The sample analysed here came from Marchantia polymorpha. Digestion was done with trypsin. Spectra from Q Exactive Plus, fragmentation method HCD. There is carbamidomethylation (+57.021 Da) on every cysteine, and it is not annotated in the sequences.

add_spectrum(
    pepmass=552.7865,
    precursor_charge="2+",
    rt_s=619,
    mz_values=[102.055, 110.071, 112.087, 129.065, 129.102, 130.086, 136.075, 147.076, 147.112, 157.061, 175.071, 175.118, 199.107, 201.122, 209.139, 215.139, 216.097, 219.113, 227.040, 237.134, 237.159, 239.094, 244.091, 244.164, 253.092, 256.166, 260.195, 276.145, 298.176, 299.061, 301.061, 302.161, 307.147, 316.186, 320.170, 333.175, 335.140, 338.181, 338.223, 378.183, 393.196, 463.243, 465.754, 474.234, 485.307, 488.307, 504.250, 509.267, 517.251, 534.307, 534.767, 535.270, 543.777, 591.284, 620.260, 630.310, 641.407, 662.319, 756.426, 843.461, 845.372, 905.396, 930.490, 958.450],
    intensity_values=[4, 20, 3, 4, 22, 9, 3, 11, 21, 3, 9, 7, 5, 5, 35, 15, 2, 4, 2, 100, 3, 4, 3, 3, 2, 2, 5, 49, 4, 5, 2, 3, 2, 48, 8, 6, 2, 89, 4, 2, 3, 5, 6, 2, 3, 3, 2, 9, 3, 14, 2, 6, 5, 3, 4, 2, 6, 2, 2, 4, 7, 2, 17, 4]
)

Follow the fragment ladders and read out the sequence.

Precursor m/z 552.7865, charge 2+, neutral mass 1103.558 Da.

Stepping through the y ions from the C-terminus, beginning from water plus a proton (19.018):
y1 147.112: +128.094 = K
y2 260.195: +113.083 = L/I
y4 485.307: +225.112 = a mass that would fit P + Q
y5 641.407: +156.100 = R
y6 756.426: +115.019 = D
y7 843.461: +87.035 = S
y8 930.490: +87.029 = S
MH+ exceeds the last y ion by 174.08, corresponding to maybe S + S

Take a proton (1.007) as the start and read the b series from the N-terminus:
b2 175.071: +174.064 = maybe S + S
b 620.260: +445.189 = a gap, not read here
b 845.372: +225.112 = a mass that would fit P + Q
b 958.450: +113.078 = L/I
Delta mass, final b ion to full peptide (MH+ minus water): 128.11 = K

Partial sequence: [174.064]SSDR[225.112]LK. I and L are not distinguished.

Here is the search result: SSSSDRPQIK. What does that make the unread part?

The gap of 174.064 is SS, calculated 174.064.
The gap of 225.112 is PQ, calculated 225.111.
The whole peptide comes to 1103.557 Da, against 1103.558 measured.

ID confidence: 99%
Interpreted peaks: 112.09 (R-NH3 immonium), 129.10 (y1-H2O), 130.09 (y1-NH3), 147.08 (a2), 147.11 (y1), 157.06 (b2-H2O), 175.07 (b2), 244.09 (b3-H2O), 260.20 (y2), 465.75 (y8²⁺), 485.31 (y4), 509.27 (y9²⁺), 543.78 (parent-H2O²⁺), 620.26 (b6), 641.41 (y5), 756.43 (y6), 843.46 (y7), 845.37 (b8), 930.49 (y8), 958.45 (b9)